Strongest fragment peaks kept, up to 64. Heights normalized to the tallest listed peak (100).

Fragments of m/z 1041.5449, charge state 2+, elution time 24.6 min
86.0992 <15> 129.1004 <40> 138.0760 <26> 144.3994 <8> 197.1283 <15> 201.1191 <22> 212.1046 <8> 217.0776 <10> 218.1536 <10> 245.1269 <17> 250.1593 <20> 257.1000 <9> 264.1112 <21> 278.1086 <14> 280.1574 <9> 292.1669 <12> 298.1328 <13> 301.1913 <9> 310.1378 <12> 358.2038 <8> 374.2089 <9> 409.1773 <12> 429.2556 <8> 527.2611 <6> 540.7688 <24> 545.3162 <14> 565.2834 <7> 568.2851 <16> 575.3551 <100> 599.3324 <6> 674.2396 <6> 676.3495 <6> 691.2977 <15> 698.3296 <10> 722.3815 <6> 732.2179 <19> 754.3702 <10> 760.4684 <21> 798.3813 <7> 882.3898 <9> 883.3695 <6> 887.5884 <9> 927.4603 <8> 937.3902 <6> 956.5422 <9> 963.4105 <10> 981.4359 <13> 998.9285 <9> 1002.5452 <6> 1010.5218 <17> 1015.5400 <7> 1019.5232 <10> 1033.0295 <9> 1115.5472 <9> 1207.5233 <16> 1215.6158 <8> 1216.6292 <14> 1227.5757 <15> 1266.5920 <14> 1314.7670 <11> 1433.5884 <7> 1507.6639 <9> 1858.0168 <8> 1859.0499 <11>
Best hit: HSTELAENVVDAGAIPFLAK - 99%
PTMs: none; Monoisotopic mass: 2081.0793 Da; Precursor mass error: -2.0 ppm; Explained intensity: 39%; Cleavages seen: 10 of 19; Protein match: Sperm-associated antigen 6 isoform X1 (411495, A0A7M7R5I7); Protein's organism: Apis mellifera; Observed mass: 2081.075 Da; Order not fixed by the main ion series: H1-S2, T3-L5, D11-A12, G13-I15, P16-L18, A19-K20
Annotated peaks: 575.36 -> y5+, 129.10 -> y1-H2O+, 540.77 -> b10++, 201.12 -> y2-NH3+, 568.29 -> b5+, 86.10 -> immonium L/I, 1266.59 -> b12+, 981.44 -> b9+, 1859.05 -> y18+ isotope, 1314.77 -> y13+, 754.37 -> b15++, 218.15 -> y2+, 882.39 -> b8+, 1033.03 -> precursor-NH3++, 429.26 -> int AIPF, 1858.02 -> y18+, 722.38 -> y14++, 1002.55 -> y10+

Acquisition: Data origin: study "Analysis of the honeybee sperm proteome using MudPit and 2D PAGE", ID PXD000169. Sample: Apis mellifera. Sample details: material: sperm; time: adult male, 2-3 weeks after emergence; method: MudPIT, strong cation exchange then C18, Agilent QTOF. Protease used: trypsin.